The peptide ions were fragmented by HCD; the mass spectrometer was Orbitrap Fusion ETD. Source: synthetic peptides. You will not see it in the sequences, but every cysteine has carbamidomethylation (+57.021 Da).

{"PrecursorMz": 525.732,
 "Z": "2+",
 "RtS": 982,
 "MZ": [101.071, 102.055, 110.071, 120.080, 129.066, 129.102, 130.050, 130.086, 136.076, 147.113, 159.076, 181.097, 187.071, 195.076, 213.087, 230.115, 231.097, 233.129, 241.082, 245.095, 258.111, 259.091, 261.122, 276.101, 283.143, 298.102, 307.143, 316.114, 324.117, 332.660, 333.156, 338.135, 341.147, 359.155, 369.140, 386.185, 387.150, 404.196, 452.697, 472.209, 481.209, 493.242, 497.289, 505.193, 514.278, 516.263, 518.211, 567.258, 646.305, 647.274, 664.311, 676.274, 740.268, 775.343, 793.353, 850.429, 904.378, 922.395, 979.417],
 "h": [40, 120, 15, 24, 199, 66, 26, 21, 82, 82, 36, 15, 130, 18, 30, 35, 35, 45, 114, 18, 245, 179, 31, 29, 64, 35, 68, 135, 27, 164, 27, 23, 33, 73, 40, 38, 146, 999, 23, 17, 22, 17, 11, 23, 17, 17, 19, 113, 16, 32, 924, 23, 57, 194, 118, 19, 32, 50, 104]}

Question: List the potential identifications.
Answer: AGEEPYPCK (confidence 0.99)

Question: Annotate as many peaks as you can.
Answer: {"101.071": "a2", "102.055": "immonium E", "129.066": "b2", "129.102": "y1-H2O", "130.086": "y1-NH3", "136.076": "immonium Y", "147.113": "y1", "159.076": "int GE-CO", "187.071": "int GE", "230.115": "a3", "231.097": "int EE-CO", "233.129": "int PY-CO", "241.082": "int EE-H2O", "258.111": "b3", "259.091": "int EE", "261.122": "int PY", "298.102": "int GEE-H2O", "307.143": "y2", "316.114": "int GEE", "332.660": "y5++", "333.156": "y5++ isotope", "359.155": "a4", "369.140": "b4-H2O", "386.185": "y3-H2O", "387.150": "b4", "404.196": "y3", "452.697": "y7-H2O++", "481.209": "y8-H2O++", "518.211": "int PYPC", "567.258": "y4", "664.311": "y5", "775.343": "y6-H2O", "793.353": "y6", "922.395": "y7", "979.417": "y8"}